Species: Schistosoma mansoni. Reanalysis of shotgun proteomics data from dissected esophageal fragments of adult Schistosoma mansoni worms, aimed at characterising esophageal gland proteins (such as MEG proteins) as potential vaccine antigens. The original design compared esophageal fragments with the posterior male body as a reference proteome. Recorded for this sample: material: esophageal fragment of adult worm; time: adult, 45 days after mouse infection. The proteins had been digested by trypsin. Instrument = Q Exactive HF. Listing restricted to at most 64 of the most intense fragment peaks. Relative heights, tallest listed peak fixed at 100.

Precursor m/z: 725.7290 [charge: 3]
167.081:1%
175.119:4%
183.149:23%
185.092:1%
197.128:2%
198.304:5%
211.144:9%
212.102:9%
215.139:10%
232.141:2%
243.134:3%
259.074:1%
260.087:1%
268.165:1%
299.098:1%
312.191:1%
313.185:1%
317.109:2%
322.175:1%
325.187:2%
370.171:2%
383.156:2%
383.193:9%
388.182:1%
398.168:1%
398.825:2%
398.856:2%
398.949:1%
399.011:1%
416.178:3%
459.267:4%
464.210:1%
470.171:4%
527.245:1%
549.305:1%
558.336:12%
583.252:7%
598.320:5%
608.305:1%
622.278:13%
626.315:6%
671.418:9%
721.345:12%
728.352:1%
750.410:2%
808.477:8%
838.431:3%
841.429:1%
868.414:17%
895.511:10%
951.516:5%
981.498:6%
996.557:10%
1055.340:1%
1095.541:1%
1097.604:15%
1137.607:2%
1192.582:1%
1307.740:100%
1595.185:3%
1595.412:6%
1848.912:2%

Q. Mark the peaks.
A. 175.119 is y1, 232.141 is y2, 459.267 is y4, 558.336 is y5, 671.418 is y6, 808.477 is y7, 895.511 is y8, 996.557 is y9, 1097.604 is y10, 549.305 is y10++, 1307.740 is y12, 243.134 is b2, 322.175 is b3-H2O, 215.139 is a2, 312.191 is a3, 183.149 is internal LP-CO, 197.128 is internal VP, 211.144 is internal LP, 260.087 is internal GDS, 268.165 is internal PLG, 317.109 is internal GDSG, 383.193 is internal PLGD, 527.245 is internal PLGDSG

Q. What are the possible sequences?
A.
* ELPLGDSGVPITTSHIVNIGR (very strong, 99%)

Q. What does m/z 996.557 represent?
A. The ion y9 gives the peak at m/z 996.557; it corresponds to the last 9 residues (TSHIVNIGR), charge 1+.

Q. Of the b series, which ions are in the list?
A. b2.